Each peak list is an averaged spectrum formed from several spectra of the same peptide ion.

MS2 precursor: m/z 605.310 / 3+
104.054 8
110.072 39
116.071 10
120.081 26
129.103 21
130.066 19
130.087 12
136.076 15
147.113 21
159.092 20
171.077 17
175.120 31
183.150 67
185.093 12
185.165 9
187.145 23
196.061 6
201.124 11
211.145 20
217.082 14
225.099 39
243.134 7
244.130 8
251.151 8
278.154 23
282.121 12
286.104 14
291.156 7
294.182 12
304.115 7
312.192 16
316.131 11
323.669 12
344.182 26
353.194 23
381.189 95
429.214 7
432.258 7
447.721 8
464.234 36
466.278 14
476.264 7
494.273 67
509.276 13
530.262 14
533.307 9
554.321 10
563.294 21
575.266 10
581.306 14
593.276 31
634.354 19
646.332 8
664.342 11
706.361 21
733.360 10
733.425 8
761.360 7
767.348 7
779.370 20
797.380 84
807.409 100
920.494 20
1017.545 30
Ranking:
1. HSGVISTDPITIEWMK | firm
PTMs: none | Formula: C81H128N20O25S | Calculated mass: 1812.9080 Da | Order not shown by the fragments: H1-S2, T7-D8
Labelled peaks:
104.054 8 imm. M
110.072 39 imm. H
116.071 10 none
120.081 26 none
129.103 21 y1-H2O
130.066 19 none
130.087 12 y1-NH3
136.076 15 none
147.113 21 y1
159.092 20 imm. W
171.077 17 none
175.120 31 none
183.150 67 int PI-CO
185.093 12 none
185.165 9 none
187.145 23 none
196.061 6 none
201.124 11 int IS
211.145 20 int PI
217.082 14 int TD
225.099 39 b2
243.134 7 int IE
244.130 8 int SGV
251.151 8 none
278.154 23 y2
282.121 12 b3
286.104 14 int STD-H2O
291.156 7 b6++
294.182 12 int PIT-H2O
304.115 7 int STD
312.192 16 int PIT
316.131 11 int EW
323.669 12 none
344.182 26 int TIE
353.194 23 a4
381.189 95 b4
429.214 7 int IEW
432.258 7 none
447.721 8 b9++
464.234 36 y3
466.278 14 a5
476.264 7 b5-H2O
494.273 67 b5
509.276 13 y8++
530.262 14 int TIEW
533.307 9 none
554.321 10 int PITIE
563.294 21 b6-H2O
575.266 10 y4-H2O
581.306 14 b6
593.276 31 y4
634.354 19 none
646.332 8 none
664.342 11 b7-H2O
706.361 21 y5
733.360 10 none
733.425 8 none
761.360 7 none
767.348 7 none
779.370 20 b8-H2O
797.380 84 b8
807.409 100 y6
920.494 20 y7
1017.545 30 y8

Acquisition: The biological material was derived from Escherichia coli. These are HCD spectra.